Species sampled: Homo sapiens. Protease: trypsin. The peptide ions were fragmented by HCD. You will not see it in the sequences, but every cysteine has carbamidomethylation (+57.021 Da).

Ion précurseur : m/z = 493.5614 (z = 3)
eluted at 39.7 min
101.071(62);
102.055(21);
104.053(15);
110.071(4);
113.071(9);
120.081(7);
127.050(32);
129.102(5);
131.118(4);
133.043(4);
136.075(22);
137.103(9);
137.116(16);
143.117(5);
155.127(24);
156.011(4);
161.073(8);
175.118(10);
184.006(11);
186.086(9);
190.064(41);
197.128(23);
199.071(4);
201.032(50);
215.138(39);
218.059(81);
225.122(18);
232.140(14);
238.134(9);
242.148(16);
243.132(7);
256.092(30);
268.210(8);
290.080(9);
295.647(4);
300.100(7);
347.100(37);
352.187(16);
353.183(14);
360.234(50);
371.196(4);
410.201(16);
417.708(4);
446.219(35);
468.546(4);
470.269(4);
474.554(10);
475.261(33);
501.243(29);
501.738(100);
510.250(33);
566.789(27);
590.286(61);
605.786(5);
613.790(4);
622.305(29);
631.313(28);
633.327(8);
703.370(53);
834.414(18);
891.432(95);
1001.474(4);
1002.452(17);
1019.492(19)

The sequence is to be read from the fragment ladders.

Precursor: m/z 493.5614; charge: 3+; neutral mass: 1477.662 Da.

y ladder from the C-terminus, baseline water + proton = 19.018:
y1 175.118: +156.100 = R
y2 232.140: +57.022 = G
y3 360.234: +128.094 = K
y4 475.261: +115.027 = D
y5 590.286: +115.025 = D
y6 703.370: +113.084 = L/I
y7 834.414: +131.044 = M
y8 891.432: +57.018 = G
y9 1019.492: +128.060 = Q
From the last y ion to the intact peptide (MH+): 459.18 = residues left unassigned

b-ion ladder, read starting at the N-terminus, from a single proton (1.007):
b2 218.059: +217.052 = a gap (could be C(+57.02) + G, in either order)
b3 347.100: +129.041 = E

The complement of y 1019.492 lies 113.08 from b 347.100: L/I

Together the steps give [217.052 Da]ELQGMLDDKGR, with each open stretch written as its mass. L = Leu or Ile.

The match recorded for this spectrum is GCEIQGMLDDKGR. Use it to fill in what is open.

- GC[+57.0215]: calculated 217.052, observed 217.052
The whole peptide comes to 1477.665 Da, against 1477.662 measured.

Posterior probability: 99%
Assigned peaks: y9-NH3++ = 501.74, y8 = 891.43, b2 = 218.06, imm. Q = 101.07, y5 = 590.29, y6 = 703.37, y3 = 360.23, a2 = 190.06, internal EI-CO = 215.14, b3 = 347.10, y8++ = 446.22, y4 = 475.26, y9++ = 510.25, y11-H2O++ = 622.31, y9-H2O++ = 501.24, y11++ = 631.31, y10++ = 566.79, imm. E = 102.06, y9 = 1019.49, internal EI-H2O = 225.12, y7 = 834.41, y6++ = 352.19, internal IQ = 242.15, imm. M = 104.05, y2 = 232.14, y1 = 175.12, y12+++ = 474.55, y4++ = 238.13, internal QG = 186.09, internal CE = 290.08, internal EI = 243.13, y7++ = 417.71, y5++ = 295.65, y9-H2O = 1001.47, imm. C(cam) = 133.04